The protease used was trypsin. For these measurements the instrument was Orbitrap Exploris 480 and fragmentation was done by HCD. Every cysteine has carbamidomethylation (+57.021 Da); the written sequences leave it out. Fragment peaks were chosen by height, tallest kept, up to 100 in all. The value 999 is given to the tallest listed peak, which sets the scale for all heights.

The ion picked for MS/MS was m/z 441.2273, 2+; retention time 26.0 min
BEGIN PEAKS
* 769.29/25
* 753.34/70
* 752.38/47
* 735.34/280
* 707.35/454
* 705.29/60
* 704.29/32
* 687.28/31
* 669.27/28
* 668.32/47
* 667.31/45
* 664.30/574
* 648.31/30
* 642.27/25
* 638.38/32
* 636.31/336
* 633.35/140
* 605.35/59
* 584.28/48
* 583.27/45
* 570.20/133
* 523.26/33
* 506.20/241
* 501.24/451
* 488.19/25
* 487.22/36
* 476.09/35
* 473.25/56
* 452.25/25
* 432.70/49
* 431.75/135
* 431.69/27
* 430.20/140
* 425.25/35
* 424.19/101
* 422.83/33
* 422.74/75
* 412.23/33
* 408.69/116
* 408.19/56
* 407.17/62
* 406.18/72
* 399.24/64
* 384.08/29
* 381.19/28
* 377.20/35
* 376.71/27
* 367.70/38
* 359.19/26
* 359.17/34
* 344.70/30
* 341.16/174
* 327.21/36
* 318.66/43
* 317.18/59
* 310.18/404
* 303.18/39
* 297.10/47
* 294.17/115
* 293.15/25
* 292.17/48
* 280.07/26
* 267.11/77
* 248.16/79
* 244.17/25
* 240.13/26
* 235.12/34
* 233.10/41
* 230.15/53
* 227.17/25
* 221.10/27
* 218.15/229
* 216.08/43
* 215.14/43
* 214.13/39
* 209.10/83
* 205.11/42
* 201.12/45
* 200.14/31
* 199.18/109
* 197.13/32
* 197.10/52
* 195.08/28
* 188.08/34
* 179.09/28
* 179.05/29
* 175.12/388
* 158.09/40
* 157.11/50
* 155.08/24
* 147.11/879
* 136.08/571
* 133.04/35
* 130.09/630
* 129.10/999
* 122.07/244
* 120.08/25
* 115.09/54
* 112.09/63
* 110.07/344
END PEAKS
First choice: GRSEAYAK
Chance of being right: 0.95
PTMs: none; Molecular formula: C37H60N12O13; Theoretical neutral mass: 880.4403 Da; Precursor mass error: -0.3 ppm; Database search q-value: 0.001; Residues the ladder does not order: G1-R2, S3-E4
Peak identities:
ion	m/z
imm R-NH3	112.09
y1-H2O	129.10
y1-NH3	130.09
imm Y	136.08
y1	147.11
b2-NH3	197.10
y2-H2O	200.14
y2-NH3	201.12
b2	214.13
y2	218.15
b7-H2O 2+	359.17
b4	430.20
y4	452.25
a5	473.25
b5	501.24
a6	636.31
b6	664.30
y6	668.32
a7	707.35
b7	735.34